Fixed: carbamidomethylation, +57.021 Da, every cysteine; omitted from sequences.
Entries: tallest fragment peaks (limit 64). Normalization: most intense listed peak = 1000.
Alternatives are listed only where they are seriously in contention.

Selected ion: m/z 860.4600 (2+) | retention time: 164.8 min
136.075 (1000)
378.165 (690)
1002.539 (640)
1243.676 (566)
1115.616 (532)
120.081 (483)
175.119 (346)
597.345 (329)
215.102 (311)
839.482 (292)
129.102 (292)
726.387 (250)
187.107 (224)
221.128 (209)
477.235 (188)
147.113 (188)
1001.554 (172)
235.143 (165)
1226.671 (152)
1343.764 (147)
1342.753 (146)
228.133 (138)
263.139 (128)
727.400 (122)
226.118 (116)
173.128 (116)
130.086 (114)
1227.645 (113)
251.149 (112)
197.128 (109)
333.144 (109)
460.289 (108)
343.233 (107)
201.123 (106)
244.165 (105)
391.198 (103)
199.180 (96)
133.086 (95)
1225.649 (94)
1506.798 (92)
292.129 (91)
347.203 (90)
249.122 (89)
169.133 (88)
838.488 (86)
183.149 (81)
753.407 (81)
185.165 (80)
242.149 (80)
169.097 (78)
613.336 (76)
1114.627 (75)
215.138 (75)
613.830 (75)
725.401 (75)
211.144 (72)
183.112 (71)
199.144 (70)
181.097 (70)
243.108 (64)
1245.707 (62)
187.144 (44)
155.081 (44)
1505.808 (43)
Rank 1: DVYVQLYLQ[Deamidated]HLTAR (prob. 0.90)
Modified residues: deamidation on Q9
Precursor error: +3.6 ppm
Intensity explained: 61%
Bond coverage: 10 of 13
Neutral mass: 1718.905 Da
Order not fixed by the main ion series: D1-V2, Y7-L8, T12-A13
Peak annotations: 175.119 y(1), 347.203 y(3), 460.289 y(4), 597.345 y(5), 726.387 y(6), 1002.539 y(8), 1115.616 y(9), 1243.676 y(10), 1342.753 y(11), 1505.808 y(12), 753.407 y(12)++, 215.102 b(2), 378.165 b(3), 477.235 b(4), 613.336 y(10)-H2O++, 613.830 y(10)-NH3++, 187.107 a(2), 187.144 int(LT-CO), 197.128 int(LT-H2O), 215.138 int(LT), 228.133 int(VQ), 235.143 int(VY-CO), 242.149 int(QL), 251.149 int(HL), 263.139 int(VY), 391.198 int(YVQ), 136.075 Y immonium, 1343.764 y(11) M+1

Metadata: Source organism: Homo sapiens. Sample conditions: run type: fraction series; strain: HEK293; material: cells; dose: 250 µg peptide; fraction: 06. The proteins were cleaved with trypsin. Ions fragmented via HCD.